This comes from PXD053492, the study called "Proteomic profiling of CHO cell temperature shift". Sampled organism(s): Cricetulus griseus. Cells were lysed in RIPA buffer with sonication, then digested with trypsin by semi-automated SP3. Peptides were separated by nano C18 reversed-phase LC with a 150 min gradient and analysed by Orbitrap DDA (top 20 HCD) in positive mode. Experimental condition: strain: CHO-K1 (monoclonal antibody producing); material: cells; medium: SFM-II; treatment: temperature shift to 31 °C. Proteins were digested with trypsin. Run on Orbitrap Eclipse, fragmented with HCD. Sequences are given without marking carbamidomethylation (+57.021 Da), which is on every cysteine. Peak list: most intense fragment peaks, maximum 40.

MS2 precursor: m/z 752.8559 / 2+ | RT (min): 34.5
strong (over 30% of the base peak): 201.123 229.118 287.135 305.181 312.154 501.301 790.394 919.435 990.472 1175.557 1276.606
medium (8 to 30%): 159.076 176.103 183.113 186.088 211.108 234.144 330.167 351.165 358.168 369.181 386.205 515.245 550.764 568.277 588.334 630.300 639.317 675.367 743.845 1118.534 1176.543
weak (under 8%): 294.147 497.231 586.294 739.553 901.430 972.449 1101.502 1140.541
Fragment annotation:
ion	m/z
y2 +SK	234.144
y3 +A	305.181
y5 +PV	501.301
y6 +S	588.334
y7 +S	675.367
y8 +D	790.394
y9 +E	919.435
y10 +A	990.472
y11 +Q	1118.534
y12 +G	1175.557
y13 +T	1276.606
b2 +EV	229.118
b3 +T	330.167
b5 +GQ	515.245
y9-18	901.430
y11-17	1101.502
y11-18^2	550.764
b2-18	211.108
b3-18	312.154
b4-18	369.181
b5-18	497.231
b6-18	568.277
a2	201.123
precursor-18^2	743.845
TG internal	159.076
GQ internal	186.088
TGQ internal	287.135
VTGQ internal	386.205
Best hit: EVTGQAEDSSPVASK (very strong, 99%)
Mods: none
Explained intensity: 84%
Backbone bonds with an ion: 11 of 14
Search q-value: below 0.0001
Order not fixed by the main ion series: E1-V2, P11-V12, S14-K15